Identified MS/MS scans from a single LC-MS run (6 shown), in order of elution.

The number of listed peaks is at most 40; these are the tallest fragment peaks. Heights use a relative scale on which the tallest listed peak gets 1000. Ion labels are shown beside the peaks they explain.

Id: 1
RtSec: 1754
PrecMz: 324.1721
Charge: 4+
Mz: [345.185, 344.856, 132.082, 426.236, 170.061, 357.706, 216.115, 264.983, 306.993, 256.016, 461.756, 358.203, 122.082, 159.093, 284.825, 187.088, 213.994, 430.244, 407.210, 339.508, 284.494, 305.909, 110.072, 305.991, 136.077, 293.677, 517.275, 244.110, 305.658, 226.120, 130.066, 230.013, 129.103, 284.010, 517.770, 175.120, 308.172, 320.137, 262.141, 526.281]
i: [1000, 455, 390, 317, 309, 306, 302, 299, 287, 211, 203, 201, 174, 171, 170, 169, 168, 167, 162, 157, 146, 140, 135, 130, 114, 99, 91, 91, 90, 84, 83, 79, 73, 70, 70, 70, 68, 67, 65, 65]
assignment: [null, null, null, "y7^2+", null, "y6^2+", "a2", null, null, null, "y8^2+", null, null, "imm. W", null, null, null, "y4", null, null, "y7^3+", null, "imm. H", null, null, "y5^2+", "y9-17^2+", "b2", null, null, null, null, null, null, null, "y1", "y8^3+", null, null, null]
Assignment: GWQAHQRPGTR (99%)
Modifications: none; Cleavages seen: 7 of 10; Source protein: Tubby-related protein 2 (TULP2, O00295)

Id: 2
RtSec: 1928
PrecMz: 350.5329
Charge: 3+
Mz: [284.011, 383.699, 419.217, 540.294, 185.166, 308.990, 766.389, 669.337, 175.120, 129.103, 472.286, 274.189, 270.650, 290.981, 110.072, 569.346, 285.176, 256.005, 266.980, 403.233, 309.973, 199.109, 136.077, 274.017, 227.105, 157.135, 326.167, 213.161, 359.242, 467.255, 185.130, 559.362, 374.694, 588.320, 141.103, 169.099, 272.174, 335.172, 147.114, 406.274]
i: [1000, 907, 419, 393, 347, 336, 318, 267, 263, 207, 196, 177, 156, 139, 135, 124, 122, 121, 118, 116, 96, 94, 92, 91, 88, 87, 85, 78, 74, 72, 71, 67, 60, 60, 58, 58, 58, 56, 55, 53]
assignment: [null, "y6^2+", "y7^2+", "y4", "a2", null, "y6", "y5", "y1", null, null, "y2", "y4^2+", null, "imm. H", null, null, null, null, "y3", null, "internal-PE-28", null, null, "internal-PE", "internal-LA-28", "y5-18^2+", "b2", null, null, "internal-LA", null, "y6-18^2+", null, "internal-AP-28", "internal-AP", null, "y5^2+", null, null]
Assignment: VLAPEHEVR (99%)
Modifications: none; Cleavages seen: 7 of 8; Source protein: Intraflagellar transport protein 43 homolog (IFT43, Q96FT9)

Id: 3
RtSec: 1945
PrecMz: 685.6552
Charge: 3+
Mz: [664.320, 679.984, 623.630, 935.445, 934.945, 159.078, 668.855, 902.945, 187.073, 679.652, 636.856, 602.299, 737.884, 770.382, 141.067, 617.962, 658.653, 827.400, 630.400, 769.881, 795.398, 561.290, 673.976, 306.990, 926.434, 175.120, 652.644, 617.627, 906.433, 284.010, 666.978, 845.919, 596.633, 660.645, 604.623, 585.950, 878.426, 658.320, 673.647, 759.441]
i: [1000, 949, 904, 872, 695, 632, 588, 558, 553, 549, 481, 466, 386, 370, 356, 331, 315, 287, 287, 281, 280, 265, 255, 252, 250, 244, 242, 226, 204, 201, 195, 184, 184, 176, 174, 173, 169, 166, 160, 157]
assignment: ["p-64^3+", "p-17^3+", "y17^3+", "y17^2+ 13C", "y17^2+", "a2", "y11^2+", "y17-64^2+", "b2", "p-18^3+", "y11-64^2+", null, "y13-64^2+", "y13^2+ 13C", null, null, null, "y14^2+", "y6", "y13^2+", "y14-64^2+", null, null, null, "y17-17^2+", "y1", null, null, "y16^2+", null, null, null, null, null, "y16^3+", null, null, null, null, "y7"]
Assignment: GEGGTDSDHM[Oxidation]RHEASLAIR (90%)
Modifications: oxidation on M10; Cleavages seen: 8 of 18; Source protein: Tubby-related protein 2 (TULP2, O00295)

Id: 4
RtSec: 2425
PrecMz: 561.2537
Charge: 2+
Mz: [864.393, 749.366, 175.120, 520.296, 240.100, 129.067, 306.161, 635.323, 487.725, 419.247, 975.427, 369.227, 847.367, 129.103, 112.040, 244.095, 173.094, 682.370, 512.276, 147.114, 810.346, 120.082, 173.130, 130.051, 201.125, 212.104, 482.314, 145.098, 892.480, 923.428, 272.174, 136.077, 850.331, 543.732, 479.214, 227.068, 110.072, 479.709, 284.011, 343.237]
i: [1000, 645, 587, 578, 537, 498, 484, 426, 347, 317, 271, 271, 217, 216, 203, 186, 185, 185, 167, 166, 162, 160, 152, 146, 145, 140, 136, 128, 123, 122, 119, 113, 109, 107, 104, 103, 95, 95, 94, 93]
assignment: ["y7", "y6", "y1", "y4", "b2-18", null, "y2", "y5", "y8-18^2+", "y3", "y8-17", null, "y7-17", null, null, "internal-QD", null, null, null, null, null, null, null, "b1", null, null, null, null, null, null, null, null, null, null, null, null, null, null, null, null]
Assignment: [Acetyl]-SQDNDTLMR (99%)
Modifications: acetylation on the N-terminus; Cleavages seen: 8 of 8; Source protein: Tubby-related protein 2 (TULP2, O00295)

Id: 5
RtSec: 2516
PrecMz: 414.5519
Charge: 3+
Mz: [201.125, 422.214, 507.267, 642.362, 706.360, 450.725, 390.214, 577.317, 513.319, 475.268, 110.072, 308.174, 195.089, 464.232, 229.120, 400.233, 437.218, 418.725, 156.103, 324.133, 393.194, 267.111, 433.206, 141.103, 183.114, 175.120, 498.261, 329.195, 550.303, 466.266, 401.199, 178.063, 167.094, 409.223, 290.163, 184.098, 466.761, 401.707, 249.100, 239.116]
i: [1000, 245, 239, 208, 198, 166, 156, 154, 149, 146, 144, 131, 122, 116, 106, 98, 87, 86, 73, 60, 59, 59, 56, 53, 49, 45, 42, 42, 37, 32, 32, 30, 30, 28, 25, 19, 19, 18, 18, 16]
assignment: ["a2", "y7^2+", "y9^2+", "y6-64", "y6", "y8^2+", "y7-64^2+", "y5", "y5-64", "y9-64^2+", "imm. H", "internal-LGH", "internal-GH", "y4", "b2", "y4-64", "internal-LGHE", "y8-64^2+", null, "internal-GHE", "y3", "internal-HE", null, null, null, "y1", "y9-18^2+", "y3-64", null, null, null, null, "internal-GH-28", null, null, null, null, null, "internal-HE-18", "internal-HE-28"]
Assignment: DILGHELAAM[Oxidation]R (99%)
Modifications: oxidation on M10; Cleavages seen: 8 of 10; Source protein: Tubby-related protein 2 (TULP2, O00295)

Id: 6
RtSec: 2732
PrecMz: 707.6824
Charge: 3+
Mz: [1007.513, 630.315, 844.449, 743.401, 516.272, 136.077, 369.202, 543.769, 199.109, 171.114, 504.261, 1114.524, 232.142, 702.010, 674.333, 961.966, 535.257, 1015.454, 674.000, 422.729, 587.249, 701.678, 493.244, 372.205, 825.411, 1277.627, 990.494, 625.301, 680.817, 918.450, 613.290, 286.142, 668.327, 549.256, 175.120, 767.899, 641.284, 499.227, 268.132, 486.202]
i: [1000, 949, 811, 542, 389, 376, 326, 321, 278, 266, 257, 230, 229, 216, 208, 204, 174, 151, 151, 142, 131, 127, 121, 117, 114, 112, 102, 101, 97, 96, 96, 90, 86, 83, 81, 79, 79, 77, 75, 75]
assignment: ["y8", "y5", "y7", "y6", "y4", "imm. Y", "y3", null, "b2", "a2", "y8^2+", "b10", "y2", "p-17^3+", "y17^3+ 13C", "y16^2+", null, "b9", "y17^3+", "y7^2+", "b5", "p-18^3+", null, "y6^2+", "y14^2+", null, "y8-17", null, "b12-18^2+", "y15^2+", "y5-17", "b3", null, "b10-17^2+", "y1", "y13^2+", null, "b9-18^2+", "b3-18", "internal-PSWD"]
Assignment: TPSWDKENGVYTLNFHGR (99%)
Modifications: none; Cleavages seen: 14 of 17; Source protein: Tubby-related protein 2 (TULP2, O00295)

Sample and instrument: Organism of origin: Homo sapiens. Protease for the digest: trypsin. Fragmentation type: HCD.